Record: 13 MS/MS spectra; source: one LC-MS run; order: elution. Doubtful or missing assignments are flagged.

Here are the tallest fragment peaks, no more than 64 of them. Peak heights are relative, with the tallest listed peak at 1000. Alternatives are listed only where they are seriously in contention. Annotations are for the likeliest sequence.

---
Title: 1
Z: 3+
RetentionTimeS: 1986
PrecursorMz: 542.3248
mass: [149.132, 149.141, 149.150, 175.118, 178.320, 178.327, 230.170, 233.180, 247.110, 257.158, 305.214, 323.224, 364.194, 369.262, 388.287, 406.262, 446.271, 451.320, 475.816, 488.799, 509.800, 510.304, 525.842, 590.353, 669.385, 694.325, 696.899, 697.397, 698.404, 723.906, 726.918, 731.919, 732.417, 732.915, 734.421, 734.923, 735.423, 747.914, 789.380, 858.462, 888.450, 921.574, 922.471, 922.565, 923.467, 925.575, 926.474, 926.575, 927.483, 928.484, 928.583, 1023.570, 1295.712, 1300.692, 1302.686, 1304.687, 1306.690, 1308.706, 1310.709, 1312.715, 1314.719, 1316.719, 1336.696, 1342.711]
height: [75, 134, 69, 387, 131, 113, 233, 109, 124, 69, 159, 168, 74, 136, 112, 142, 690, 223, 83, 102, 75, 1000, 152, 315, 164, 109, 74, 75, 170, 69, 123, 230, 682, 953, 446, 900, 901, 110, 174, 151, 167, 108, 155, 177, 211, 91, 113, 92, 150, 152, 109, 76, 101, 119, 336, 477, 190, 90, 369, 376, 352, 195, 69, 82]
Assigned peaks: 175.118: y1; 446.271: y4; 789.380: y7; 888.450: y8; 369.262: b1²⁺; 475.816: b3²⁺; 590.353: b5²⁺; 669.385: b7²⁺; 305.214: tag ion
Interpretation: (tmtpro)-K(tmtpro)VNNDASLR [90%]
Share of listed intensity explained: 16%
Bond coverage: 6 of 8

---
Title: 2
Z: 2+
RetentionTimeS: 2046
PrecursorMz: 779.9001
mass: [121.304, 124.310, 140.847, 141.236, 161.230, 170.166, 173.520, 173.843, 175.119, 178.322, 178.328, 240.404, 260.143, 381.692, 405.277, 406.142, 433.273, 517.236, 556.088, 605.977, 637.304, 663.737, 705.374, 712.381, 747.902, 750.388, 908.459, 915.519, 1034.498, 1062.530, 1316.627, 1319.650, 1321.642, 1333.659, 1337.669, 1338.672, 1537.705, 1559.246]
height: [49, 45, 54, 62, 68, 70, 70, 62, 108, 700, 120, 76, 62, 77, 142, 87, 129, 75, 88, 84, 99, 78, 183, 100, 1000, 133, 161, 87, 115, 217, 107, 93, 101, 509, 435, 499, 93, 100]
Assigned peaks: 175.119: y1; 637.304: y5; 750.388: y6; 908.459: y8; 433.273: b1; 1062.530: y10-CH4SO; 915.519: b7-CH4SO; 405.277: a1; 747.902: parent-CH4SO²⁺
Interpretation: (tmtpro)-QAM(ox)GTIGYNQR [90%]
Share of listed intensity explained: 33%
Bond coverage: 5 of 10

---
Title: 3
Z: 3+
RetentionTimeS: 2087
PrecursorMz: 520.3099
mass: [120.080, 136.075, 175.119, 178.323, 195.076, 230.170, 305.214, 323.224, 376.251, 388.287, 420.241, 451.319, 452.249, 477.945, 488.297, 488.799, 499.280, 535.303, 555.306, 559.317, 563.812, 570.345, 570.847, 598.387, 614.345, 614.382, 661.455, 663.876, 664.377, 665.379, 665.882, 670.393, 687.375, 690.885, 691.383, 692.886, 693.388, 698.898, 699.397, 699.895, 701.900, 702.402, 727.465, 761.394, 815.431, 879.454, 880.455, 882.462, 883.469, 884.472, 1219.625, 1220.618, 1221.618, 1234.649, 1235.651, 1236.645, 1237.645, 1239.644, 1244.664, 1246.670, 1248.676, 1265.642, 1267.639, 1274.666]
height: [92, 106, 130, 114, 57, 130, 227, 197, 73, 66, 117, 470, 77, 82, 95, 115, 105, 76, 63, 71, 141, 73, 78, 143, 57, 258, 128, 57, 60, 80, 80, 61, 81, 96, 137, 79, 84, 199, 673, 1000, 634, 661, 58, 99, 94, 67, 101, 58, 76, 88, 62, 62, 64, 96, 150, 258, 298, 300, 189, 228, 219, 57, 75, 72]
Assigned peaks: 451.319: y1; 614.382: y2; 727.465: y3; 570.345: y6²⁺; 420.241: b1; 559.317: b2-NH3; 687.375: b3-NH3; 815.431: b4-NH3; 136.075: imm(Y); 305.214: tag ion; 570.847: y6²⁺+i
Interpretation: (tmtpro)-DRQQLYK(tmtpro) [90%]
Share of listed intensity explained: 16%
Bond coverage: 4 of 6

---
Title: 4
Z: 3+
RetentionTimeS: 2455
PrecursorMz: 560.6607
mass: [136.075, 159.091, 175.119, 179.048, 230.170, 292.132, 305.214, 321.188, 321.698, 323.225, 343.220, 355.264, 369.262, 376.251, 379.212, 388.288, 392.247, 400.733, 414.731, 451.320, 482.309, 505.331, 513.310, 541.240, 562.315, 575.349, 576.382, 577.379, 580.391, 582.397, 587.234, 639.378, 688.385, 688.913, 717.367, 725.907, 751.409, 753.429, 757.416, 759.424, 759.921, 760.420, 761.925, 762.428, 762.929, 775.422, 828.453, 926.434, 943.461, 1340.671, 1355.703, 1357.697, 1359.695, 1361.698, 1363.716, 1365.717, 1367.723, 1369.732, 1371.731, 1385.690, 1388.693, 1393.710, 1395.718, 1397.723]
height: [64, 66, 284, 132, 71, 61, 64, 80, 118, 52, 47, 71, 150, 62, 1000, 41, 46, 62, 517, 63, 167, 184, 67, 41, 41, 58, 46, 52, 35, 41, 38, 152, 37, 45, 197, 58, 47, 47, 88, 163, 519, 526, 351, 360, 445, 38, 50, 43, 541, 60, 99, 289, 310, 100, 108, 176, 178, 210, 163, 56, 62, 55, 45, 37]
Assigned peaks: 175.119: y1; 717.367: y5; 943.461: y7; 369.262: b1²⁺; 482.309: b3²⁺; 575.349: b4²⁺; 639.378: b5²⁺; 688.913: b6²⁺; 753.429: b7²⁺; 926.434: y7-NH3; 159.091: imm(W); 305.214: tag ion
Interpretation: (tmtpro)-K(tmtpro)PEWQVER [99%]
Share of listed intensity explained: 19%
Bond coverage: 6 of 7

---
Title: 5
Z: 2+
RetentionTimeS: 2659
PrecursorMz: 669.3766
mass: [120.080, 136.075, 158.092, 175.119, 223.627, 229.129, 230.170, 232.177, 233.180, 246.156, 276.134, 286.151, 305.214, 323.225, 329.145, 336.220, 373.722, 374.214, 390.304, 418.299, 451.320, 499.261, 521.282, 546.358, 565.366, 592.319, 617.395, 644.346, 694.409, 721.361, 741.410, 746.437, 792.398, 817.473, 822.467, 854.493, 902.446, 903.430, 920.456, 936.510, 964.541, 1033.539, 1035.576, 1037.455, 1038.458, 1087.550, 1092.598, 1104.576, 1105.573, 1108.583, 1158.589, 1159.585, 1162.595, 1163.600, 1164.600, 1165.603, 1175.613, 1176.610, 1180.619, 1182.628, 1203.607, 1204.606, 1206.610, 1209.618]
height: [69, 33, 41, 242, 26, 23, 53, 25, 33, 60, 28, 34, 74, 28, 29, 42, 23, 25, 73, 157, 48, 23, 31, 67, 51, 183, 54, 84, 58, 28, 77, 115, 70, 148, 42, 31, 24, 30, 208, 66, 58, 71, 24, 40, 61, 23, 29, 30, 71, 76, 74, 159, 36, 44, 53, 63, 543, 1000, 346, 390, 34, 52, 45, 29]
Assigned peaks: 175.119: y1; 246.156: y2; 374.214: y3; 521.282: y4; 592.319: y5; 721.361: y6; 792.398: y7; 920.456: y8; 418.299: b1; 546.358: b2; 617.395: b3; 746.437: b4; 817.473: b5; 964.541: b6; 1092.598: b7; 158.092: y1-NH3; 229.129: y2-NH3; 902.446: y8-H2O; 903.430: y8-NH3; 390.304: a1; 329.145: internal QAE; 120.080: imm(F); 305.214: tag ion
Interpretation: (tmtpro)-LQAEAFQAR [99%]
Share of listed intensity explained: 31%
Bond coverage: 8 of 8

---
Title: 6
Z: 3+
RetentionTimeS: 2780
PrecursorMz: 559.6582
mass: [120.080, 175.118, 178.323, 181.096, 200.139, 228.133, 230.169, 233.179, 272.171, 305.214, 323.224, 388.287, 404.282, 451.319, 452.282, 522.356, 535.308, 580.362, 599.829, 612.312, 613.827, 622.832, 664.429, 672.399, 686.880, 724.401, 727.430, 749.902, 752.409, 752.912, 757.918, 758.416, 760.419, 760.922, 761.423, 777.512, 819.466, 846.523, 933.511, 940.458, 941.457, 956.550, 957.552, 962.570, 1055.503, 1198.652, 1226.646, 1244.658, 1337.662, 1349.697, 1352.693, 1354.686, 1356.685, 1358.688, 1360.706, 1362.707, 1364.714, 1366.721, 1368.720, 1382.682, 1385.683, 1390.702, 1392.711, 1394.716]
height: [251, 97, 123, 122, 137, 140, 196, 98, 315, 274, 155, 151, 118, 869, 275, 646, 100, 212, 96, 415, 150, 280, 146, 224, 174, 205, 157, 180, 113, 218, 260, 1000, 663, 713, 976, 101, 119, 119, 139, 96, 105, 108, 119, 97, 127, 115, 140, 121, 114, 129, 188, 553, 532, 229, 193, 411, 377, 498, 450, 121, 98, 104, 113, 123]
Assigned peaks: 451.319: y1; 580.362: y2; 727.430: y3; 404.282: b1; 1226.646: b7; 613.827: b7²⁺; 672.399: b3-NH3; 819.466: b4-NH3; 933.511: b5-NH3; 1198.652: a7; 120.080: imm(F); 305.214: tag ion
Interpretation: (tmtpro)-VREFNFEK(tmtpro) [90%]
Share of listed intensity explained: 17%
Bond coverage: 4 of 7

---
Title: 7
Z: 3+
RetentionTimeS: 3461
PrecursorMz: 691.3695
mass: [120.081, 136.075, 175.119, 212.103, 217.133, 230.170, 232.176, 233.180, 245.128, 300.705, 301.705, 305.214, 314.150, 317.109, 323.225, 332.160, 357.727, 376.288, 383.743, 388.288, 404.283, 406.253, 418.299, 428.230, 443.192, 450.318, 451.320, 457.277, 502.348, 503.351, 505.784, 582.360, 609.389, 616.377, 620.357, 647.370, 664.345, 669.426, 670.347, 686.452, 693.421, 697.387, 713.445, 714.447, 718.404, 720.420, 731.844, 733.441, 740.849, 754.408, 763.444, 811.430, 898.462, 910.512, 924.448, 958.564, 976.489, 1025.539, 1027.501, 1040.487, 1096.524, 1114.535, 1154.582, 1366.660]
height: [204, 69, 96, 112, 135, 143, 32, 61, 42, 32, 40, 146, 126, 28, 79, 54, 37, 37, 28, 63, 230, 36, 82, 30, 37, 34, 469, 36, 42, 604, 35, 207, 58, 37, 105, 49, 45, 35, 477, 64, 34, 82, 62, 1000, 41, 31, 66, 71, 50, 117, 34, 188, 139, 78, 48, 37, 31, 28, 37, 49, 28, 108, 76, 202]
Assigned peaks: 451.320: y1; 582.360: y2; 697.387: y3; 754.408: y4; 811.430: y5; 898.462: y6; 1027.501: y7; 1114.535: y8; 404.283: b1; 503.351: b2; 714.447: b4; 958.564: b6; 1096.524: y8-H2O; 376.288: a1; 686.452: a4; 212.103: internal PN; 217.133: internal PF-CO; 245.128: internal PF; 314.150: internal PFS-H2O; 317.109: internal SGGD; 332.160: internal PFS; 120.081: imm(F); 305.214: tag ion
Interpretation: (tmtpro)-VVPNPFSESGGDMK(tmtpro) [99%]
Share of listed intensity explained: 61%
Bond coverage: 11 of 13

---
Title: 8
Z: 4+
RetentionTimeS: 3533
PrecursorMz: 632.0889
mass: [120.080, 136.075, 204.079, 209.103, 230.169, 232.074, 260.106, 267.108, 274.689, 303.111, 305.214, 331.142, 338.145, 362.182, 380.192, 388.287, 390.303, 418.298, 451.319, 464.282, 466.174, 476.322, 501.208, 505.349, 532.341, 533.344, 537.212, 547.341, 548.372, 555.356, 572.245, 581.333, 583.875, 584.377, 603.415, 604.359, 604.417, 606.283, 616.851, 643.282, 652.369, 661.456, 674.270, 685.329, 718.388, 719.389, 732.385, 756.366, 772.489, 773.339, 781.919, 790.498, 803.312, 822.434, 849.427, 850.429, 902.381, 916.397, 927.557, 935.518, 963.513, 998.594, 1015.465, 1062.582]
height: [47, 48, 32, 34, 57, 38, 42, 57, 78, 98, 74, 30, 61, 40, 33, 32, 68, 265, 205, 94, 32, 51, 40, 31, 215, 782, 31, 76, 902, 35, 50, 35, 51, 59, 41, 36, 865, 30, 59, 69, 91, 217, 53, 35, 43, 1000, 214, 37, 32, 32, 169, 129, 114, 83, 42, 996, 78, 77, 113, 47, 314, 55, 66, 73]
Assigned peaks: 451.319: y1; 548.372: y2; 274.689: y2²⁺; 661.456: y3; 790.498: y4; 927.557: y5; 464.282: y5²⁺; 998.594: y6; 581.333: y7²⁺; 616.851: y8²⁺; 652.369: y9²⁺; 732.385: y10²⁺; 781.919: y11²⁺; 418.298: b1; 547.341: b2; 604.359: b3; 719.389: b4; 850.429: b5; 963.513: b6; 1062.582: b7; 772.489: y4-H2O; 390.303: a1; 822.434: a5; 935.518: a6; 204.079: internal C(cam)A-CO; 209.103: internal AH; 232.074: internal C(cam)A; 260.106: internal VC(cam); 267.108: internal HE; 303.111: internal C(cam)AA; 331.142: internal VC(cam)A; 338.145: internal AHE; 362.182: internal HEL-H2O; 380.192: internal HEL; 466.174: internal C(cam)AAY; 501.208: internal YAHE; 136.075: imm(Y); 305.214: tag ion
Interpretation: (tmtpro)-IEGDMIVC(cam)AAYAHELPK(tmtpro) [99%]
Share of listed intensity explained: 67%
Bond coverage: 16 of 16

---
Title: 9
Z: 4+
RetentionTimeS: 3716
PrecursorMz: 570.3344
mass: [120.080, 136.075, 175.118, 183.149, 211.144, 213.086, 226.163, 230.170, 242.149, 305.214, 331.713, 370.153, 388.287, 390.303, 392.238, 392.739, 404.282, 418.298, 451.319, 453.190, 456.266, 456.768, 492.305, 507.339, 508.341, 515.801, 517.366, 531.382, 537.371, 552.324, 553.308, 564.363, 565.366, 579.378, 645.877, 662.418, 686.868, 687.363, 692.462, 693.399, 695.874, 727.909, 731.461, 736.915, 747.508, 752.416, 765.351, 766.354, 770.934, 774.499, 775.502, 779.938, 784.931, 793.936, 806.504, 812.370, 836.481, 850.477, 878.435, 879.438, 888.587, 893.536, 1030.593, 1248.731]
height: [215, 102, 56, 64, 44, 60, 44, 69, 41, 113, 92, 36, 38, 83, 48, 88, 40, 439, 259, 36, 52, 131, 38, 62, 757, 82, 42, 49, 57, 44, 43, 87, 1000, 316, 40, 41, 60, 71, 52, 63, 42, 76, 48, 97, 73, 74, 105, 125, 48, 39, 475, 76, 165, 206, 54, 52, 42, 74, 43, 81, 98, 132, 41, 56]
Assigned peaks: 451.319: y1; 226.163: y1²⁺; 508.341: y2; 579.378: y3; 692.462: y4; 806.504: y5; 893.536: y6; 1030.593: y7; 515.801: y7²⁺; 695.874: y10²⁺; 752.416: y11²⁺; 418.298: b1; 565.366: b2; 662.418: b3; 775.502: b4; 888.587: b5; 1248.731: b8; 693.399: b9²⁺; 736.915: b10²⁺; 793.936: b11²⁺; 850.477: b12²⁺; 686.868: y10-H2O²⁺; 687.363: y10-NH3²⁺; 727.909: b10-H2O²⁺; 784.931: b11-H2O²⁺; 390.303: a1; 537.371: a2; 747.508: a4; 183.149: internal PL-CO; 211.144: internal PL; 242.149: internal IQ; 370.153: internal TMH; 120.080: imm(F); 305.214: tag ion
Interpretation: (tmtpro)-LFPLIQTMHSNLAGK(tmtpro) [99%]
Share of listed intensity explained: 75%
Bond coverage: 12 of 14

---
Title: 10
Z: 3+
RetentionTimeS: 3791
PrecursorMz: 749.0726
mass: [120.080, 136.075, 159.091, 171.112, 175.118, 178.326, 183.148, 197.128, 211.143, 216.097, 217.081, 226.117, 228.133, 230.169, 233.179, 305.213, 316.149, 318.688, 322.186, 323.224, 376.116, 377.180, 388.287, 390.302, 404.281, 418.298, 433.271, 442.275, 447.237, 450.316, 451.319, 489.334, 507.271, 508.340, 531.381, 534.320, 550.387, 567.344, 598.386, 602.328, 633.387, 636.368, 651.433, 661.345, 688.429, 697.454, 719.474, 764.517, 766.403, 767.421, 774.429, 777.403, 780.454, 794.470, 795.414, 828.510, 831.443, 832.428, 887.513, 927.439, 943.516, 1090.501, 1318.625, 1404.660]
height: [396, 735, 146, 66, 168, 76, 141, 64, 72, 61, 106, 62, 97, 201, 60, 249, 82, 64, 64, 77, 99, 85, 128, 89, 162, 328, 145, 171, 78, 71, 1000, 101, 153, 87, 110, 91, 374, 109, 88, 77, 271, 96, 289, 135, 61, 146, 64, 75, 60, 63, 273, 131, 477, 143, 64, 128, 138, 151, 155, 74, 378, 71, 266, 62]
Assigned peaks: 451.319: y1; 550.387: y2; 651.433: y3; 764.517: y4; 433.271: b1; 534.320: b2; 633.387: b3; 780.454: b4; 943.516: b5; 1318.625: b8; 376.116: internal MED; 120.080: imm(F); 136.075: imm(Y); 305.213: tag ion
Interpretation: (tmtpro)-QTVFYMEDYLTVK(tmtpro) [99%]
Share of listed intensity explained: 47%
Bond coverage: 10 of 12
Looks chimeric with: (tmtpro)-SDPGLLTNTMDVFVK(tmtpro) [z=3] - 507.271: b2; 661.345: b4; 697.454: y3; 774.429: b5; 887.513: b6

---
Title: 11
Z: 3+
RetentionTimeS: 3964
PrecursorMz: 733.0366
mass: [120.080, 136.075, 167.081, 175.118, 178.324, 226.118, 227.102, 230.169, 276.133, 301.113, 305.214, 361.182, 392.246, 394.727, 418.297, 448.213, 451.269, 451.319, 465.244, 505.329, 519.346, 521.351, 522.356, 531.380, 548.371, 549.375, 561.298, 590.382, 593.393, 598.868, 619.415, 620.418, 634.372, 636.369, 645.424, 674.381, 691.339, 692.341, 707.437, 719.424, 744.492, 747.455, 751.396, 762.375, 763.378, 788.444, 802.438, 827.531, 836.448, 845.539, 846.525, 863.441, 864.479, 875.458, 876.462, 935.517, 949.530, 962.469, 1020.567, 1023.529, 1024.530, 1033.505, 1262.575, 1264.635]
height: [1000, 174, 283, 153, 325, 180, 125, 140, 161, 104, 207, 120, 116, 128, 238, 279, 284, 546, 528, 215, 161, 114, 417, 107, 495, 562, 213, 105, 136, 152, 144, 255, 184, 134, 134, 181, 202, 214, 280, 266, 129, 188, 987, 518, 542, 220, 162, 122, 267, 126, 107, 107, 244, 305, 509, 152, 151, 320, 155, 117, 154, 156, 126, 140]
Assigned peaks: 175.118: y1; 361.182: y3; 448.213: y4; 561.298: y5; 674.381: y6; 802.438: y7; 962.469: y8; 1033.505: y9; 1262.575: y11; 392.246: b1; 505.329: b2; 636.369: b3; 751.396: b4; 864.479: b5; 935.517: b6; 301.113: internal AND; 305.214: tag ion
Interpretation: (tmtpro)-SLMDLANDAC(cam)QLLSGER [99%]
Share of listed intensity explained: 25%
Bond coverage: 14 of 16

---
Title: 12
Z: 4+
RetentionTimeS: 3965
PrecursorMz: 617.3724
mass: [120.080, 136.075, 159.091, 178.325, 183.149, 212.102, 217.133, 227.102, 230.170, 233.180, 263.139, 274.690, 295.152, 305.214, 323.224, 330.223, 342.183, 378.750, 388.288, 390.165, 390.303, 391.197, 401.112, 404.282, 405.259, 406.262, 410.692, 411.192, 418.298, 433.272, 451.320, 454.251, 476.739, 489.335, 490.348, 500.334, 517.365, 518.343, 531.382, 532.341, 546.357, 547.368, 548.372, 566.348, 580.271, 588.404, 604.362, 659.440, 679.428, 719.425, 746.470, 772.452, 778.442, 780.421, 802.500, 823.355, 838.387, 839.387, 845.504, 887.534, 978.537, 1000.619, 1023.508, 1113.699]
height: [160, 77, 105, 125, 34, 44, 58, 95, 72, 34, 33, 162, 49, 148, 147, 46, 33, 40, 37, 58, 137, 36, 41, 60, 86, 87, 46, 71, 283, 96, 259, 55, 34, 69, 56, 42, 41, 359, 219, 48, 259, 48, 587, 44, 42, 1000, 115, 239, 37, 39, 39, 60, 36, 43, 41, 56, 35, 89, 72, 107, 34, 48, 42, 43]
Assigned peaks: 451.320: y1; 548.372: y2; 274.690: y2²⁺; 433.272: b1; 546.357: b2; 659.440: b3; 887.534: b5; 1000.619: b6; 1113.699: b7; 342.183: internal LPM; 120.080: imm(F); 305.214: tag ion
Interpretation: (tmtpro)-QLLPMLLQGTSIFTAPK(tmtpro) [99%]
Share of listed intensity explained: 31%
Bond coverage: 8 of 16

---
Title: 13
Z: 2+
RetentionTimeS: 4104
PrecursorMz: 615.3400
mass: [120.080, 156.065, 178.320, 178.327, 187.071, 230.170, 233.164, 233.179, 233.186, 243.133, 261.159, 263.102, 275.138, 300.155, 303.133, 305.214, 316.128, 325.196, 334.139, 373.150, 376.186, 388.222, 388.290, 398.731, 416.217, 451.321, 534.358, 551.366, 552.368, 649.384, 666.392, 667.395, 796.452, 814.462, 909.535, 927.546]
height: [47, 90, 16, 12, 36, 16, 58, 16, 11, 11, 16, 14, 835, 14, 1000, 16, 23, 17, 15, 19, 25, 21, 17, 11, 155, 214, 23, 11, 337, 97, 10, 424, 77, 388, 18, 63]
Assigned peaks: 451.321: y1; 927.546: y5; 303.133: b2; 909.535: y5-H2O; 275.138: a2; 243.133: internal LE; 305.214: tag ion
Interpretation: (ac)-M(ox)LEYALK(tmtpro) [80%]

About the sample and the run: Material from Homo sapiens was analysed. The sample: strain: SK-N-BE(2)C; material: cells; medium: DMEM with 10% fetal bovine serum; mixed conditions: Regorafenib vs DMSO vehicle, DHODH shRNA knockdown vs LacZ control; fraction: fraction 7. The proteins underwent trypsin digestion. Instrument = Orbitrap Fusion Lumos; fragmentation = HCD.